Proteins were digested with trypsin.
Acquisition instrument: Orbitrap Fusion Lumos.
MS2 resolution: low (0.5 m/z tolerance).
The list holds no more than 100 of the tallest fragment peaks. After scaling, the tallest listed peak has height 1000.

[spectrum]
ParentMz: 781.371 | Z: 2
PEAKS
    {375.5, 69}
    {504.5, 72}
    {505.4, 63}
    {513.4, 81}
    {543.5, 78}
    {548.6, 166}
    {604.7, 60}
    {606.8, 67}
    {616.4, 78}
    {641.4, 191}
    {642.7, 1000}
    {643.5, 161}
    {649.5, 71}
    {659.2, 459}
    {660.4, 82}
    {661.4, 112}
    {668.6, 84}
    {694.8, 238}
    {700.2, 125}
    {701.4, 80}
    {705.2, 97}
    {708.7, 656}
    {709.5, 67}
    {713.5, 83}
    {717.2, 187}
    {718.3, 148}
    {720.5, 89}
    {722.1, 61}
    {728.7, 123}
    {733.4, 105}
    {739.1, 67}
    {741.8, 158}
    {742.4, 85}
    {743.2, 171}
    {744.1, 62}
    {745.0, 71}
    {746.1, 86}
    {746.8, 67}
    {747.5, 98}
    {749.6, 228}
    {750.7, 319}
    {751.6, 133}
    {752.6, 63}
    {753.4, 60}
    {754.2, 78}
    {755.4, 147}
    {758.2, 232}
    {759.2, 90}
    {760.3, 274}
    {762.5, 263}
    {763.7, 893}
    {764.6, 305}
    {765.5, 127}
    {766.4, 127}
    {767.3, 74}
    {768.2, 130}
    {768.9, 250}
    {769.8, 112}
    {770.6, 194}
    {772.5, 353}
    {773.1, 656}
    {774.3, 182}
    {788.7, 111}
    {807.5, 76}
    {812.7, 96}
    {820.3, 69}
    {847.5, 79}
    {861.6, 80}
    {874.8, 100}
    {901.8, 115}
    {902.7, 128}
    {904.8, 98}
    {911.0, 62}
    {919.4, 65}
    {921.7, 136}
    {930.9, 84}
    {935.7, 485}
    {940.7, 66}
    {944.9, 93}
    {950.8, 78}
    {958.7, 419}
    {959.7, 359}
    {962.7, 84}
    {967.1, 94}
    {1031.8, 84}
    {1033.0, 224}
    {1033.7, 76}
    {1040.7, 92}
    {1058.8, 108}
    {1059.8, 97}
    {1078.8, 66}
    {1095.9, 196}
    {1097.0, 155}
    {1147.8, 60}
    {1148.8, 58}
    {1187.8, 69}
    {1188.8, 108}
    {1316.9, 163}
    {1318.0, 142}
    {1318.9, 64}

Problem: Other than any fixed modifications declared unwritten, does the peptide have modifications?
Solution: Modifications to report: none.

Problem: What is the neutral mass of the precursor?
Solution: Taking the proton mass 1.00728 off the m/z and then multiplying by 2 gives 1560.727 Da.

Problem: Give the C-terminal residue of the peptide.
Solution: Lysine (K)

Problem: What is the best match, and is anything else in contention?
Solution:
#1 YDSTHGIFHEEVK	almost certain, 99%

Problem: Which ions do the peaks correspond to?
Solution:
y3: 375.5
y4: 504.5
y5: 641.4
y8: 958.7
y9++: 548.6
y11++: 642.7
y12++: 700.2
b6: 661.4
b11++: 659.2
b12++: 708.7
y8-H2O: 940.7
y9-NH3: 1078.8
precursor-H2O++: 772.5